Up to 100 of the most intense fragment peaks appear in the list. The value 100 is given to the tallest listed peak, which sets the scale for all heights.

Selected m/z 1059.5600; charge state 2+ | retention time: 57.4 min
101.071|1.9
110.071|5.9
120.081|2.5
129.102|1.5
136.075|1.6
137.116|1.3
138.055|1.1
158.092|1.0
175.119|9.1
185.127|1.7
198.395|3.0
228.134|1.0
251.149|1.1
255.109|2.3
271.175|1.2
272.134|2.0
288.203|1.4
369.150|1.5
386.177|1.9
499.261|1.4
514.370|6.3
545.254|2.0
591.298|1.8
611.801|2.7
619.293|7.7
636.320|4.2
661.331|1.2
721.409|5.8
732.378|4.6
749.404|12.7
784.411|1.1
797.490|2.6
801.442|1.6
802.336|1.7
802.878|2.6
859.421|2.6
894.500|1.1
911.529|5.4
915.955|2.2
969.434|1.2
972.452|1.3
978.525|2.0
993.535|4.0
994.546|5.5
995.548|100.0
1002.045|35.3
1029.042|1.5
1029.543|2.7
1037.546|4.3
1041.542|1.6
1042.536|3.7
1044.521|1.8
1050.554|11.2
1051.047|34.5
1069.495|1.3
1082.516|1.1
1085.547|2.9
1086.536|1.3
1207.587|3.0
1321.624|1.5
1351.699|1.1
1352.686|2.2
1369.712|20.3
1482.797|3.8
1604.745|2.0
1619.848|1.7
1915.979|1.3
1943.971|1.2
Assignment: DRNLHIPTMENGPELILR
Confidence in the match: 99%
Calculated mass: 2117.1052 Da; Precursor error: +0.1 ppm; Measured neutral mass: 2117.105 Da; Order not shown by the fragments: P7-E10, G12-E14
Ion assignments: 175.119: y1, 288.203: y2, 514.370: y4, 797.490: y7, 911.529: y8, 1369.712: y12, 1482.797: y13, 1619.848: y14, 1002.045: y17++, 272.134: b2, 386.177: b3, 499.261: b4, 636.320: b5, 749.404: b6, 1207.587: b10, 1321.624: b11, 1604.745: b14, 802.878: b14++, 859.421: b15++, 915.955: b16++, 158.092: y1-NH3, 271.175: y2-NH3, 894.500: y8-NH3, 1351.699: y12-H2O, 1352.686: y12-NH3, 993.535: y17-NH3++, 255.109: b2-NH3, 369.150: b3-NH3, 619.293: b5-NH3, 732.378: b6-NH3, 721.409: a6, 1050.554: prec-H2O++, 1051.047: prec-NH3++, 228.134: internal NL, 251.149: internal LH, 110.071: imm. H

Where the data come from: The sample under study is from Homo sapiens. Sample conditions: strain: HEK293; material: cells; extract: total proteome; method: SILAC labelling; fraction: 13. Enzymatic digestion was performed using trypsin. The method of fragmentation was HCD.